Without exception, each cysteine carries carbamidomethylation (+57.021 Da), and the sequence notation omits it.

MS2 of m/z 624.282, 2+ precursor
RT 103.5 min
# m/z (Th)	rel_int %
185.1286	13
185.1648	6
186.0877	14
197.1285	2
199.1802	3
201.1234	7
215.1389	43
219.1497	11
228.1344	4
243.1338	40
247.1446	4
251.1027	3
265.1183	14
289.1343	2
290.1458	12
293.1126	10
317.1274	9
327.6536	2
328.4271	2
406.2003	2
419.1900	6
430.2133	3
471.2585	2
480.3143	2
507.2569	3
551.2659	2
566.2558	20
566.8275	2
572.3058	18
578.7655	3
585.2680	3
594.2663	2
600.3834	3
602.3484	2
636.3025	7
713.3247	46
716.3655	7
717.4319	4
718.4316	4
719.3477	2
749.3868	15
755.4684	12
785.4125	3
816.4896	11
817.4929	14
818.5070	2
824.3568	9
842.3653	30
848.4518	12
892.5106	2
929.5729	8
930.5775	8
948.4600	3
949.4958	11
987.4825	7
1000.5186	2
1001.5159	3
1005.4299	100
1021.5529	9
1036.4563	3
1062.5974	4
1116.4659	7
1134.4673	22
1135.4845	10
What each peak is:
290.15 y2
419.19 y3
566.26 y4
713.32 y5
842.37 y6
1005.43 y7
1134.47 y8
243.13 b2
406.20 b3
824.36 y6-H2O
1116.47 y8-H2O
215.14 a2
265.12 int EY-CO
293.11 int EY
Peptide call: IEYQ(deam)FFEDR [0.99]
Molecular formula: C58H78N12O19 | Calculated mass: 1246.5506 Da | Intensity explained: 56% | From protein: UDP-glucose:glycoprotein glucosyltransferase 1 (UGGT1, Q9NYU2) | Organism: Homo sapiens | Stretches of unproven order: D8-R9

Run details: Material from Homo sapiens was analysed. Conditions of this sample: run type: fraction series; material: cell lysate tryptic digest; method: 2D SCX-RP UHPLC-MS/MS, long gradients; fraction: SCX 20 mM salt step. The enzyme used for digestion was trypsin. The fragments were produced by HCD.